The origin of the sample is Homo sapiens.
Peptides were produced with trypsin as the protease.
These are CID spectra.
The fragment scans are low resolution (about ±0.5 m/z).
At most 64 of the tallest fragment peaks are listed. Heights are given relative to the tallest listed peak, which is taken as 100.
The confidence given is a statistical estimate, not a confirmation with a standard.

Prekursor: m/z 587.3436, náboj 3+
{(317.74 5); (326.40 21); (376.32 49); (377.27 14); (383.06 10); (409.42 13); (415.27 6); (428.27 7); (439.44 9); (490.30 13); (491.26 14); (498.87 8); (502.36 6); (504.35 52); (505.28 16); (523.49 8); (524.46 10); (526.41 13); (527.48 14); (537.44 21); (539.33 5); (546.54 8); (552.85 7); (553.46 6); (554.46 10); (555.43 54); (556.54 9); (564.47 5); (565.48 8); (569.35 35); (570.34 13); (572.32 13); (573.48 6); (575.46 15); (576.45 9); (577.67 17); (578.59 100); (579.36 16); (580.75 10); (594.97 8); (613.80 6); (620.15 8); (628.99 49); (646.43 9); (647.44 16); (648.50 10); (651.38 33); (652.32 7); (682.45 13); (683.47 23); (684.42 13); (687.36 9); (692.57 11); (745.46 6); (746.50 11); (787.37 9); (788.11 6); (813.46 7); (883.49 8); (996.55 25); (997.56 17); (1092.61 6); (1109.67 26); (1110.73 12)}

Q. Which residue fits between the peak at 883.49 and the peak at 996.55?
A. The spacing of 113.06 matches leucine or isoleucine (L/I), whose residue mass is 113.08.

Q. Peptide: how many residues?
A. Its length is 14 residues.

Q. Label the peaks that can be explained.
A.
y1+ +K[+229.1629]	376.32
y2+ +Q	504.35
y3+ +F	651.38
y3++	326.40
y5++ +IL	439.44
y7++ +PV	537.44
y8++ +D	594.97
y12++	787.37
b6+	572.32
b7+ +D	687.36
b9+ +PV	883.49
b10+ +I	996.55
b10++	498.87
b11+ +L	1109.67
b11++	555.43
b12++ +F	628.99
y4-H2O+	746.50
b11-NH3+	1092.61
b11-H2O++	546.54
y1+ isotope	377.27
y2+ isotope	505.28
b6+ isotope	573.48
y3+ isotope	652.32
b10+ isotope	997.56
b11+ isotope	1110.73

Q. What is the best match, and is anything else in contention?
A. SVGNTIDPVILFQK[+229.1629], probability 0.99

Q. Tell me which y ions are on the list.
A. y1, y2, y3, y5, y7, y8 and y12.

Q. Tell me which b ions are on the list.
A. b6, b7, b9, b10, b11 and b12.

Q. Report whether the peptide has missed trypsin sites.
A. There are none.

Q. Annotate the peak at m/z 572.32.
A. It is b6+ at m/z 572.32: the first 6 residues (SVGNTI), charge 1+.